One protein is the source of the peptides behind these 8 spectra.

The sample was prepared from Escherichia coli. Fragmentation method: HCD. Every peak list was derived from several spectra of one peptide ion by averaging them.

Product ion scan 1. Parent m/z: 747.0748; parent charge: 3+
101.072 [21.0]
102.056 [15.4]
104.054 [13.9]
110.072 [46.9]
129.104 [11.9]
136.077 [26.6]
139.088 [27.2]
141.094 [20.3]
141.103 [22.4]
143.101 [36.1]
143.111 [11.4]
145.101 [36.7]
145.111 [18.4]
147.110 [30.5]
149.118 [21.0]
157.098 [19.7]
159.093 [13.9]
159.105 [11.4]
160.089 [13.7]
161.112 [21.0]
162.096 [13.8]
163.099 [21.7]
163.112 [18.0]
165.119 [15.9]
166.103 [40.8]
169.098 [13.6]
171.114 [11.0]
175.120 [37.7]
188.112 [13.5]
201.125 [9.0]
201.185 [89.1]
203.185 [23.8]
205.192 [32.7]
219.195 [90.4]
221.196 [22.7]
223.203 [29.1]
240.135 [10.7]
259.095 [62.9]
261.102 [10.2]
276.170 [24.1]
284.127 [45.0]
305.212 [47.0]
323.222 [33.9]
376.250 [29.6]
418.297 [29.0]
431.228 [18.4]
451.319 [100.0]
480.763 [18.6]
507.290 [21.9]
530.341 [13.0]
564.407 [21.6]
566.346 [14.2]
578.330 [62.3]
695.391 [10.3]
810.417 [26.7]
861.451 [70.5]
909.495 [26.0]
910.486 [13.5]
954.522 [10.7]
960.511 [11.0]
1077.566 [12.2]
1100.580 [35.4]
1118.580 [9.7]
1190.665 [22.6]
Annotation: 102.056 -> imm E; 104.054 -> imm M; 240.135 -> int(APA); 284.127 -> int(PAD); 305.212 -> whole tag; 376.250 -> b_1; 451.319 -> y_1; 507.290 -> b_2; 566.346 -> y_2; 578.330 -> b_3; 695.391 -> y_3; 810.417 -> y_4; 861.451 -> b_6; 909.495 -> y_5; 910.486 -> y_5 isotope; 960.511 -> b_7; 1100.580 -> b_9-18; 1118.580 -> b_9; 1190.665 -> y_8-18
Call: (+304.21)-AMAPADVASIVVDEDK(+304.21)
Estimated confidence: 99%
Alternatives: none

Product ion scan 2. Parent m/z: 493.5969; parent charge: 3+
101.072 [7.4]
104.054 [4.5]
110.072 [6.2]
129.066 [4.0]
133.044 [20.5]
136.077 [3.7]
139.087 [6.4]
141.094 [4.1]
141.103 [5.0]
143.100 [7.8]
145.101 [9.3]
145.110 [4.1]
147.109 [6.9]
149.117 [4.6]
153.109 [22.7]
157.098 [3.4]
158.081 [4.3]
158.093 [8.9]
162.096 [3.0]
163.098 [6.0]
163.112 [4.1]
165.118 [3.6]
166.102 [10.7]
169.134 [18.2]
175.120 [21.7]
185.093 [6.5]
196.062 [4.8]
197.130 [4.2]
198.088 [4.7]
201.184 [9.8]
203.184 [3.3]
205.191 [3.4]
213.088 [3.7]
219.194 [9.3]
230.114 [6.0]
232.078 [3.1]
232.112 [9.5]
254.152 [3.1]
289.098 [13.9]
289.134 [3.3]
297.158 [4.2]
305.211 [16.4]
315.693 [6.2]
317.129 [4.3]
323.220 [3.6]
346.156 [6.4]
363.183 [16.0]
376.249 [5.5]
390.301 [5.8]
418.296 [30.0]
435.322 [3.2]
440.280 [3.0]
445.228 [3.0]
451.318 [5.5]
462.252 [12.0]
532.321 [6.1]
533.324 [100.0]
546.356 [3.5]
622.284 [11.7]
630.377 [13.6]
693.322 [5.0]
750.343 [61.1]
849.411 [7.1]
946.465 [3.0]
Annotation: 101.072 -> int(GA-28); 104.054 -> imm M; 129.066 -> int(GA); 133.044 -> imm C(cam); 157.098 -> int(VG); 158.093 -> y_1-17; 169.134 -> int(PV-28); 175.120 -> y_1; 185.093 -> int(DP-28); 197.130 -> int(PV); 213.088 -> int(DP); 232.078 -> int(AC(+57.02)); 254.152 -> int(PVG); 289.098 -> int(GAC(+57.02)); 289.134 -> y_2-17; 305.211 -> whole tag; 317.129 -> int(C(+57.02)VG); 346.156 -> y_3-17; 363.183 -> y_3; 390.301 -> a_1; 418.296 -> b_1; 445.228 -> y_4-17; 462.252 -> y_4; 533.324 -> b_2; 622.284 -> y_5; 630.377 -> b_3; 693.322 -> y_6; 750.343 -> y_7; 849.411 -> y_8; 946.465 -> y_9
Call: (+304.21)-IDPVGAC(+57.02)VGMR
Estimated confidence: 99%
Alternatives: none

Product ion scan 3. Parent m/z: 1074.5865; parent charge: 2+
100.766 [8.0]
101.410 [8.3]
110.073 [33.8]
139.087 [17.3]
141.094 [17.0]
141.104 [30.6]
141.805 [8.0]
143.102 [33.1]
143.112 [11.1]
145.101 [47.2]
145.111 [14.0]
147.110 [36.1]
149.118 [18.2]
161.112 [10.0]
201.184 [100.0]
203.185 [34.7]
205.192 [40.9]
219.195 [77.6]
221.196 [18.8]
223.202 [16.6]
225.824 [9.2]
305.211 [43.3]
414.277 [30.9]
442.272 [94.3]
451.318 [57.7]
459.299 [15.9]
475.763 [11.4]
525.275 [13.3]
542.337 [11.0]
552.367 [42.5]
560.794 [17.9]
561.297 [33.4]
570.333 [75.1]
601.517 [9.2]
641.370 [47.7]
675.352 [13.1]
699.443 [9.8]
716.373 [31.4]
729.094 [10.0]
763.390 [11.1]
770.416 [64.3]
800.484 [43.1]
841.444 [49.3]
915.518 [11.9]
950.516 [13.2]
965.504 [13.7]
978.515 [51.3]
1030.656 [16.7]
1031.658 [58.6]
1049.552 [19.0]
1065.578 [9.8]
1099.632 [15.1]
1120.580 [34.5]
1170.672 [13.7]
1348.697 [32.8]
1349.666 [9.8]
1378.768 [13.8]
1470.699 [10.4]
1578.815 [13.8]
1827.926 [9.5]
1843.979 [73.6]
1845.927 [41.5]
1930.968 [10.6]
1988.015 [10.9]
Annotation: 110.073 -> imm H; 305.211 -> whole tag; 414.277 -> a_1; 442.272 -> b_1; 451.318 -> y_1; 525.275 -> b_7^2; 542.337 -> a_2; 552.367 -> y_2; 560.794 -> b_8^2; 570.333 -> b_2; 641.370 -> b_3; 699.443 -> y_3; 716.373 -> b_11-18^2; 770.416 -> b_4; 800.484 -> y_4; 841.444 -> b_5; 915.518 -> y_5; 950.516 -> a_6; 978.515 -> b_6; 1049.552 -> b_7; 1065.578 -> precursor-18^2; 1099.632 -> y_7; 1120.580 -> b_8; 1170.672 -> y_8; 1348.697 -> b_10; 1378.768 -> y_10
Call: (+304.21)-HQAEAHAAIDTFTK(+304.21)
Estimated confidence: 99%
Alternatives: none

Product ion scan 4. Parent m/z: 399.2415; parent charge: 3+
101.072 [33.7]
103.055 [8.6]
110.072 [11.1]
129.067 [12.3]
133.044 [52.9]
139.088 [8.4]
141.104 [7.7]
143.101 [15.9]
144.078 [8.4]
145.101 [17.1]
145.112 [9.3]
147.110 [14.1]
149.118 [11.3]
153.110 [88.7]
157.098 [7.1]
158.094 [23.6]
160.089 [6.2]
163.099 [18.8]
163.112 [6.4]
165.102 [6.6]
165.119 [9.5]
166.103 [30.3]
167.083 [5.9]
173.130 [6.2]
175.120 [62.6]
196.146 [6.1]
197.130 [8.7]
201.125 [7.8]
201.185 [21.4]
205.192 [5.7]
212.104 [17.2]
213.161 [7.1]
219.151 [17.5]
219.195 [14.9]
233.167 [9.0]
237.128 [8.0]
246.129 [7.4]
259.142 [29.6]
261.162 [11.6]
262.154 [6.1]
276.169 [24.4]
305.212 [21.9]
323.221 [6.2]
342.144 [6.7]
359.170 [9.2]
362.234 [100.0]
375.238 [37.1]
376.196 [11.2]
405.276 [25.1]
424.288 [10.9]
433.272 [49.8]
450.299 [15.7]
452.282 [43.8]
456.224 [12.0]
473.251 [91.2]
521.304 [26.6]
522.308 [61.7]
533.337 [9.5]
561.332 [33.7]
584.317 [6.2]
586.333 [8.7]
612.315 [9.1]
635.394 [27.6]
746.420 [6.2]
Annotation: 101.072 -> imm Q; 158.094 -> y_1-17; 175.120 -> y_1; 259.142 -> y_2-17; 276.169 -> y_2; 305.212 -> whole tag; 362.234 -> b_1; 375.238 -> y_3; 405.276 -> a_2; 433.272 -> b_2; 522.308 -> y_4; 533.337 -> a_3; 561.332 -> b_3; 635.394 -> y_5; 746.420 -> y_6-17
Call: (+304.21)-GAQLFVTR
Estimated confidence: 99%
Alternatives: none

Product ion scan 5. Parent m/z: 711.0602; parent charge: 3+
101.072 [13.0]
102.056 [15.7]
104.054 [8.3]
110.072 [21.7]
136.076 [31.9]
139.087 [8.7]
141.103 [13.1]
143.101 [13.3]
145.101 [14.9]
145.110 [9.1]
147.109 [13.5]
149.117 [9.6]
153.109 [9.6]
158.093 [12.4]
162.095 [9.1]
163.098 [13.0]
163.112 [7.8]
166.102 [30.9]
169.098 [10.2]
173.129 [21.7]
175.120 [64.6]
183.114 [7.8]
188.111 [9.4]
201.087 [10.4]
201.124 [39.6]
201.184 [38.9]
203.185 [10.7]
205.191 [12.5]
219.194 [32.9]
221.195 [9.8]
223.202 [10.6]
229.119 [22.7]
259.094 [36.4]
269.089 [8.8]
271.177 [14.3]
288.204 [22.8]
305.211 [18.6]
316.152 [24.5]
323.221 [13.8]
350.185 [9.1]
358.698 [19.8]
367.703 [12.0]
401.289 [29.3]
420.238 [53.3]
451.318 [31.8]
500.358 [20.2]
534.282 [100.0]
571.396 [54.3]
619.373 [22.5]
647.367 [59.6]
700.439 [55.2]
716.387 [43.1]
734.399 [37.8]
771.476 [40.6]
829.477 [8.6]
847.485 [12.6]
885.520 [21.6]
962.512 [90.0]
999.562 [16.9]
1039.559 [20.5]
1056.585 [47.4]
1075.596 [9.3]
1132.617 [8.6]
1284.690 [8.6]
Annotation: 102.056 -> imm E; 158.093 -> y_1-17; 173.129 -> int(IS-28); 175.120 -> y_1; 183.114 -> int(IS-18); 201.087 -> int(AE); 201.124 -> int(IS); 229.119 -> int(LD); 271.177 -> y_2-17; 288.204 -> y_2; 305.211 -> whole tag; 316.152 -> int(SLD); 401.289 -> y_3; 420.238 -> b_1; 500.358 -> y_4; 534.282 -> b_2; 571.396 -> y_5; 619.373 -> a_3; 647.367 -> b_3; 700.439 -> y_6; 716.387 -> b_4-18; 734.399 -> b_4; 771.476 -> y_7; 829.477 -> b_5-18; 847.485 -> b_5; 885.520 -> y_8; 962.512 -> b_6; 999.562 -> y_9; 1039.559 -> y_10-17; 1056.585 -> y_10; 1075.596 -> b_7; 1132.617 -> b_8; 1284.690 -> y_12
Call: (+304.21)-DNISLDLGNNAEAVILR
Estimated confidence: 99%
Alternatives: none

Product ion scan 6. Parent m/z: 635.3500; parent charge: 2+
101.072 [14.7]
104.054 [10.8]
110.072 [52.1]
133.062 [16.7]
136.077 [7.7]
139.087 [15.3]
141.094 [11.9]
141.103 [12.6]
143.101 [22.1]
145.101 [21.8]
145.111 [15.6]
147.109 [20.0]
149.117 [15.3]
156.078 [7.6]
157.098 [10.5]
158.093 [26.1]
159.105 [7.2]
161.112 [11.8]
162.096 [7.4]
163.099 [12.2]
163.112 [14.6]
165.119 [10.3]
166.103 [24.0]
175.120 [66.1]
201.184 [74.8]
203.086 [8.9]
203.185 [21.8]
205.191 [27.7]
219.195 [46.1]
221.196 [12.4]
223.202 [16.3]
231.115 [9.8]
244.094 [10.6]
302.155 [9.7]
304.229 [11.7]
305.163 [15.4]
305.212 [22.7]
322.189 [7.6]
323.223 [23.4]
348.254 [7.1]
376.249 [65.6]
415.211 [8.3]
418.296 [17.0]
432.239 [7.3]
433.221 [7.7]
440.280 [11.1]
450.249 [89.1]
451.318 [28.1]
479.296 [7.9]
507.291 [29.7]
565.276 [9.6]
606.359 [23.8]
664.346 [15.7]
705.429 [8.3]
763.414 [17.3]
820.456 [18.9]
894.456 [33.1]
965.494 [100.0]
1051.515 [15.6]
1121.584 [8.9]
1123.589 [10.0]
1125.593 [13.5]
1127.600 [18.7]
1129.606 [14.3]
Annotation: 101.072 -> imm Q; 104.054 -> imm M; 158.093 -> y_1-17; 175.120 -> y_1; 305.163 -> y_2-17; 305.212 -> whole tag; 322.189 -> y_2; 348.254 -> a_1; 376.249 -> b_1; 432.239 -> y_3-18; 433.221 -> y_3-17; 450.249 -> y_3; 479.296 -> a_2; 507.291 -> b_2; 565.276 -> y_4; 606.359 -> b_3; 664.346 -> y_5; 705.429 -> b_4; 763.414 -> y_6; 820.456 -> b_5; 894.456 -> y_7
Call: (+304.21)-AMVVDQFR
Estimated confidence: 99%
Alternatives: none

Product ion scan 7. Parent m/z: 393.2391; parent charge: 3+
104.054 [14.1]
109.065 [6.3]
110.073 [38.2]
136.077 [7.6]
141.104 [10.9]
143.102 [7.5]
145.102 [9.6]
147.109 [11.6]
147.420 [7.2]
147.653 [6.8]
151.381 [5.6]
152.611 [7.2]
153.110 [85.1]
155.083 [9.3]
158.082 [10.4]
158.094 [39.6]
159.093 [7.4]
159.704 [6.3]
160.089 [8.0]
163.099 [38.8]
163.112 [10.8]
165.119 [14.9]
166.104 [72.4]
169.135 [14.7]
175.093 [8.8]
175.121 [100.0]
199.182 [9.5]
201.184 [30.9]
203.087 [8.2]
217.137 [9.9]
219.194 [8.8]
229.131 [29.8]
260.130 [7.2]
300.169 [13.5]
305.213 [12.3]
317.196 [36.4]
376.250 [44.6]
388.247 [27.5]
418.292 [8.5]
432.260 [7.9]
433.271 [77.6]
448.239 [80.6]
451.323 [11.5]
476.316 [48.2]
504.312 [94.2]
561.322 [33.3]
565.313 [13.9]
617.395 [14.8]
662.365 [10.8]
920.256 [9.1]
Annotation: 104.054 -> imm M; 158.094 -> y_1-17; 175.093 -> int(MA-28); 175.121 -> y_1; 203.087 -> int(MA); 229.131 -> y_2-17; 300.169 -> y_3-17; 305.213 -> whole tag; 317.196 -> y_3; 376.250 -> b_1; 433.271 -> b_2; 448.239 -> y_4; 476.316 -> a_3; 504.312 -> b_3; 561.322 -> y_5; 617.395 -> b_4
Call: (+304.21)-AGALIMAAR
Estimated confidence: 99%
Alternatives: none

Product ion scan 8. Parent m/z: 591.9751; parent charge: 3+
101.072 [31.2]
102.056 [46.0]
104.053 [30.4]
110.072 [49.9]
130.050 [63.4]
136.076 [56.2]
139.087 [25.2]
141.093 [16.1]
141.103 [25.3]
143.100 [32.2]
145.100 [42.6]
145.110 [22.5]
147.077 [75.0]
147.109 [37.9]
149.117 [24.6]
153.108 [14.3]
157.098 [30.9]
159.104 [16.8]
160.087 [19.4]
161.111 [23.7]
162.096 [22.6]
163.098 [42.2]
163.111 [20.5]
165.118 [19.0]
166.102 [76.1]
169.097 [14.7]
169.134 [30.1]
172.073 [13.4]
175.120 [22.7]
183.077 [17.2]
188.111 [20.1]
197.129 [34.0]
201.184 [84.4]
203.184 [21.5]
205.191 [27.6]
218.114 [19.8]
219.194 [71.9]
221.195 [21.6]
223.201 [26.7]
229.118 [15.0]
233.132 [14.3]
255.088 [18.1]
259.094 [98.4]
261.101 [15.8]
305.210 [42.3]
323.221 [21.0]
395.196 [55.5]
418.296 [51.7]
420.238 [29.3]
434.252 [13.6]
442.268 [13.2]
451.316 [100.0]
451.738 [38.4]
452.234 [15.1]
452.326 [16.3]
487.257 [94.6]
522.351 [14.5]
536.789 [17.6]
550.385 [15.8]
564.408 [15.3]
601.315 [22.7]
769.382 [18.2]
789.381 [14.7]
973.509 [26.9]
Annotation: 101.072 -> imm Q; 102.056 -> imm E; 104.053 -> imm M; 110.072 -> imm H; 130.050 -> y_1-17; 147.077 -> y_1; 218.114 -> y_2; 305.210 -> whole tag; 395.196 -> b_4^2; 442.268 -> b_1; 451.738 -> b_5^2; 452.234 -> b_5^2 isotope; 487.257 -> b_6^2; 536.789 -> b_7^2; 601.315 -> b_8^2; 789.381 -> b_4; 973.509 -> b_6
Call: (+304.21)-HTMDIAVEAGNLAQ
Estimated confidence: 99%
Alternatives: none

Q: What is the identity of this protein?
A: Transcription termination/antitermination protein NusA (nusA, P0AFF6).

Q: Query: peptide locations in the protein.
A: AMVVDQFR (124-131), DNISLDLGNNAEAVILR (148-164), GAQLFVTR (192-199), IDPVGACVGMR (245-255), AMAPADVASIVVDEDK (287-302), HTMDIAVEAGNLAQ (303-316), HQAEAHAAIDTFTK (348-361), AGALIMAAR (478-486).

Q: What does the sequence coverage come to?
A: Residues covered: 97; residues in the protein: 495; coverage: 20%.